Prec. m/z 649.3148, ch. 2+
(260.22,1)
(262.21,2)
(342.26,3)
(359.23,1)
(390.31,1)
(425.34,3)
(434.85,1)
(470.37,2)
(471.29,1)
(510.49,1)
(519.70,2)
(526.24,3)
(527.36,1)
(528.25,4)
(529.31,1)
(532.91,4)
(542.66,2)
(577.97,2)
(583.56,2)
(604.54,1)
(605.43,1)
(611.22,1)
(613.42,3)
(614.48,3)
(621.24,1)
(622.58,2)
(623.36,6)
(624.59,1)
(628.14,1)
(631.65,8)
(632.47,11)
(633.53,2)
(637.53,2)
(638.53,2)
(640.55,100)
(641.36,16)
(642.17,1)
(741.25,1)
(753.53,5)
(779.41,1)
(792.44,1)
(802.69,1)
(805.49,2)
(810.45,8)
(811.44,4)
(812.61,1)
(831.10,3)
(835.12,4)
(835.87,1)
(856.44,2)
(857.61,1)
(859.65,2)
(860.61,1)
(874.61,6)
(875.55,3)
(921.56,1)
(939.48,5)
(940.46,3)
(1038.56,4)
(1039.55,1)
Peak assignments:
y3: 425.34
y4: 526.24
y6: 753.53
y7: 810.45
y8: 939.48
y9: 1038.56
y5-NH3: 623.36
b3-NH3: 342.26
b5-NH3: 528.25
b8-NH3: 856.44
prec-H2O²⁺: 640.55
b5-NH3 13C: 529.31
y7 13C: 811.44
b8-NH3 13C: 857.61
y8 13C: 940.46
y9 13C: 1039.55
Interpretation: QMVEGLNTYSR
Reliability: 0.99
Close rivals: none found
PTMs: none
Elemental formula: C54H88N16O19S
Precursor mass error: +1.4 ppm
Explained intensity: 58%
Bond coverage: 6 of 10
Protein match: Uncharacterized protein (CGI_10008262, K1PTA0)
Species: Magallana gigas
Residues the ladder does not order: Q1-M2, L6-N7, Y9-R11

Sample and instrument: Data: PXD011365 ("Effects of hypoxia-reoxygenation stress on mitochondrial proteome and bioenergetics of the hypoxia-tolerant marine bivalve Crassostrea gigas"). Organism of origin: Magallana gigas. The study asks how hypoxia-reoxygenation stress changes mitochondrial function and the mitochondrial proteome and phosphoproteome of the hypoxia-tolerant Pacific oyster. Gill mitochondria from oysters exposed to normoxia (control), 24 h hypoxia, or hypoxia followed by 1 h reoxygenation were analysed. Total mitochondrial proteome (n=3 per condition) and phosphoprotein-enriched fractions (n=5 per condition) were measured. Recorded for this sample: material: gill mitochondria; extract: phosphoprotein-enriched mitochondrial proteins. Digest: trypsin. Fragment masses are of low resolution, good to about 0.5 m/z.